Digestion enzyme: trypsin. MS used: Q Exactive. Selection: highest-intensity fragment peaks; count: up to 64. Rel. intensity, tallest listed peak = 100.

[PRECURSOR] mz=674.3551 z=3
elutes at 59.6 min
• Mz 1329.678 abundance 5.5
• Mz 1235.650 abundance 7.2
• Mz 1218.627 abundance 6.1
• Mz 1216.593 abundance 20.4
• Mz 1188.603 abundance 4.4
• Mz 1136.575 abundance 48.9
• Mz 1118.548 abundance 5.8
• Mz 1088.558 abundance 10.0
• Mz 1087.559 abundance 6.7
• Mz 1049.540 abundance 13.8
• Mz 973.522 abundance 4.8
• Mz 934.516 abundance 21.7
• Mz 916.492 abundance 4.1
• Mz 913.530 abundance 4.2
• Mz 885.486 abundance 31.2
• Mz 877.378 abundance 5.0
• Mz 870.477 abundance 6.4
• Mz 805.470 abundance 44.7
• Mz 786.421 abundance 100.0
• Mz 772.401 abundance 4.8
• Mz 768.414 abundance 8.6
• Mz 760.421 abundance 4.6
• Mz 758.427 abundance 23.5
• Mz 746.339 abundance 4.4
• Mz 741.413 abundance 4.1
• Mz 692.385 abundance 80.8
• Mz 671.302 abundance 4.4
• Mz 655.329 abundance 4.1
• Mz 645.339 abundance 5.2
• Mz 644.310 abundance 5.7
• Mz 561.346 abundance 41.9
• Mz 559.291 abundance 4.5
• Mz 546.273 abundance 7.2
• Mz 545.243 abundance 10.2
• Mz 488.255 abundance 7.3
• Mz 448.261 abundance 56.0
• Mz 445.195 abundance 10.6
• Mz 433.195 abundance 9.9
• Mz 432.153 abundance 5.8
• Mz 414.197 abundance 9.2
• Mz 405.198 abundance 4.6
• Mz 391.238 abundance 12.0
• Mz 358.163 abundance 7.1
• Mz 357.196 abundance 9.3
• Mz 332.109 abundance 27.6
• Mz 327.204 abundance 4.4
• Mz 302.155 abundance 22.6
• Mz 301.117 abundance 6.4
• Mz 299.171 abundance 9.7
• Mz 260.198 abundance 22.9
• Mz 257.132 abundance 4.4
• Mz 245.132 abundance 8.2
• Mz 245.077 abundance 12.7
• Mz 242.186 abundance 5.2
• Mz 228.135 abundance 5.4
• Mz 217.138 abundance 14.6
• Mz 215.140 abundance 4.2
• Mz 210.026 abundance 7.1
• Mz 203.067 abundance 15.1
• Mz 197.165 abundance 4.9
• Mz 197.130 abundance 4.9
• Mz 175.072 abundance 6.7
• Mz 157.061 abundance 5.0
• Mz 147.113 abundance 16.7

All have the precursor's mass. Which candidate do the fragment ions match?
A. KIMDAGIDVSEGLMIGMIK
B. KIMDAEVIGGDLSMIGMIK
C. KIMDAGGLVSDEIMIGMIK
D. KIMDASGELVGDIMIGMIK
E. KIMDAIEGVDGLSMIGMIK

Candidate C, KIMDAGGLVSDEIMIGMIK. Matched b and y ions per candidate: 12 for A, 10 for B, 19 for C, 12 for D and 10 for E.

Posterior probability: 99%
Ions assigned: [(147.113, "y1"), (175.072, "int SD-CO"), (203.067, "int SD"), (217.138, "int IM-CO"), (228.135, "int GGL"), (242.186, "b2"), (245.077, "int DE"), (245.132, "int IM"), (260.198, "y2"), (299.171, "int AGGL"), (301.117, "int DAGG"), (302.155, "int MIG"), (327.204, "int GGLV"), (332.109, "int SDE"), (358.163, "int DEI"), (391.238, "y3"), (433.195, "int MIGM"), (445.195, "int SDEI"), (448.261, "y4"), (488.255, "b4"), (559.291, "b5"), (561.346, "y5"), (655.329, "b7-H2O"), (692.385, "y6"), (758.427, "a8"), (768.414, "b8-H2O"), (786.421, "b8"), (805.470, "y7"), (885.486, "b9"), (934.516, "y8"), (1049.540, "y9"), (1087.559, "b11"), (1136.575, "y10"), (1188.603, "a12"), (1216.593, "b12"), (1218.627, "y11-NH3"), (1235.650, "y11"), (1329.678, "b13")]